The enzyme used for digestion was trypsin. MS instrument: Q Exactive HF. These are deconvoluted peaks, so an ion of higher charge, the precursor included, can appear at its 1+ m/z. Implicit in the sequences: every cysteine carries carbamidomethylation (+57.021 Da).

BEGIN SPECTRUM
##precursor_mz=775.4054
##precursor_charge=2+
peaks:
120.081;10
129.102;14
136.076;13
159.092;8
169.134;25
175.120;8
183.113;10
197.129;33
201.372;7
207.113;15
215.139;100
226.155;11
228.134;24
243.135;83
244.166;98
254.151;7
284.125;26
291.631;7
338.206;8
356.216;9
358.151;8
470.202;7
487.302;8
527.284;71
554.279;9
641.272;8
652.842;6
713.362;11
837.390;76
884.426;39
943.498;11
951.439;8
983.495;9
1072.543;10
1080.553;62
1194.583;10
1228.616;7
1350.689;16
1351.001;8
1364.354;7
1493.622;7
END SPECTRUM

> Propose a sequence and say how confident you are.
EIINPVGNWPADPK
How sure: 99%

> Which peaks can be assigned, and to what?
129.102 y1-H2O, 159.092 Imm-W, 169.134 int PV-CO, 197.129 int PV, 215.139 a2, 226.155 y2-H2O, 228.134 int IN, 243.135 b2, 244.166 y2, 254.151 int PVG, 284.125 int PAD, 338.206 b3-H2O, 356.216 b3, 358.151 int GNW, 470.202 int WPAD, 527.284 y5, 713.362 y6, 884.426 y8, 983.495 y9, 1080.553 y10, 1194.583 y11